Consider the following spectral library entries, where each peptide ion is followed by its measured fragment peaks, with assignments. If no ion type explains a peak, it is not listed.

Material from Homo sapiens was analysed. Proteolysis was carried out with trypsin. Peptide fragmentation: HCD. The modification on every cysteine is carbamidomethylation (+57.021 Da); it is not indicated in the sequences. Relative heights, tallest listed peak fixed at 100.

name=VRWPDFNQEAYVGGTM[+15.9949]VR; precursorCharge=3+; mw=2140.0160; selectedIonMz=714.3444
m/z,intensidade,atribuição
175.118,21,y1
213.086,12,int PD
239.149,17,b2-NH3
256.176,15,b2
442.256,12,b3
522.254,21,b8²⁺
572.314,91,y6-CH4SO
636.311,100,y6
654.333,29,b5
671.381,41,y7-CH4SO
735.378,35,y7
801.404,16,b6
834.443,31,y8-CH4SO
898.441,33,y8
905.478,27,y9-CH4SO
915.443,28,b7
1043.508,14,b8
1172.543,18,b9
1243.578,33,b10
1378.648,13,a11
1406.637,12,b11
END
Match confidence: confident

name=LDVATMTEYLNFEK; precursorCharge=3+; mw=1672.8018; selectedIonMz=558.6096
m/z,intensidade,atribuição
102.056,38,imm(E)
104.053,32,imm(M)
120.081,20,imm(F)
129.103,21,y1-H2O
130.087,11,y1-NH3
136.076,100,imm(Y)
147.113,26,y1
171.114,9,int VA
187.108,15,int DV-CO
201.124,24,a2
203.104,12,int TE-CO
213.087,12,int TE-H2O
215.103,14,int DV
228.135,11,int LN
229.119,30,b2
231.098,15,int TE
249.160,15,int YL-CO
254.150,9,int VAT-H2O
258.145,14,y2-H2O
262.119,13,int NF
272.161,9,int VAT
276.156,15,y2
277.155,10,int YL
286.140,9,int DVA
328.189,15,b3
423.225,27,y3
482.262,20,b5-H2O
500.278,12,b5
520.239,13,y4-NH3
537.267,61,y4
613.307,9,b6-H2O
629.294,9,y10-H2O²⁺
650.355,56,y5
813.417,79,y6
942.459,30,y7
1043.505,22,y8
END
Match confidence: confident

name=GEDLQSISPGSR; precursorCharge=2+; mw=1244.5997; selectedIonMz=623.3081
m/z,intensidade,atribuição
159.076,8,a2
175.118,10,y1
187.071,30,b2
242.149,6,int LQ
302.098,84,b3
387.185,18,a4
399.198,6,y4-NH3
407.214,7,y8-H2O²⁺
415.181,17,b4
416.226,38,y4
503.257,79,y5
616.339,34,y6
703.371,100,y7
813.421,8,y8-H2O
831.430,61,y8
944.510,6,y9
END
Match confidence: confident